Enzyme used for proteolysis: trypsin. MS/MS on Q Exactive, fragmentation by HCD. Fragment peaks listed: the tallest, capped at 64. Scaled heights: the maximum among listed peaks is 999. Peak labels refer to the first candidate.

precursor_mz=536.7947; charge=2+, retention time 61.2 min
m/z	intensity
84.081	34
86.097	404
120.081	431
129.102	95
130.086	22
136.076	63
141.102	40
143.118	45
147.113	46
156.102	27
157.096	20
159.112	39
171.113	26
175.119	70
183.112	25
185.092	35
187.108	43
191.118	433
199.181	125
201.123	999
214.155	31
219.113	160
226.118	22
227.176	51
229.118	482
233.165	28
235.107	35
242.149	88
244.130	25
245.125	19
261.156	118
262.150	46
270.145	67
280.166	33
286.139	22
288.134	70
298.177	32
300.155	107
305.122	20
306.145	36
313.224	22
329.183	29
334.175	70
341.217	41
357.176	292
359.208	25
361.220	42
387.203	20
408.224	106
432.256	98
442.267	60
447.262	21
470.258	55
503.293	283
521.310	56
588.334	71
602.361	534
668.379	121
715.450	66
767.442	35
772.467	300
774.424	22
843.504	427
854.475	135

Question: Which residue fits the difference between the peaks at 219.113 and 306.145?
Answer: The observed gap, 87.032, agrees with the residue mass of serine (S), 87.032.

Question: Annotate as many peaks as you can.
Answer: 147.113 y1 +K, 261.156 y2 +N, 408.224 y3 +F, 521.310 y4 +L, 668.379 y5 +F, 767.442 y6 +V, 854.475 y7 +S, 219.113 b2 +AF, 306.145 b3 +S, 129.102 y1-H2O, 130.086 y1-NH3, 244.130 y2-NH3, 288.134 b3-H2O, 387.203 b4-H2O, 191.118 a2, 334.175 internal-FSV, 447.262 internal-SVFL, 84.081 Imm-K-NH3, 86.097 Imm-L/I, 120.081 Imm-F

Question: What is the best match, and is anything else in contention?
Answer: AFSVFLFNK 0.99

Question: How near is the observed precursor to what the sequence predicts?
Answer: Using the theoretical m/z of 536.7949, one obtains an error of -0.4 ppm.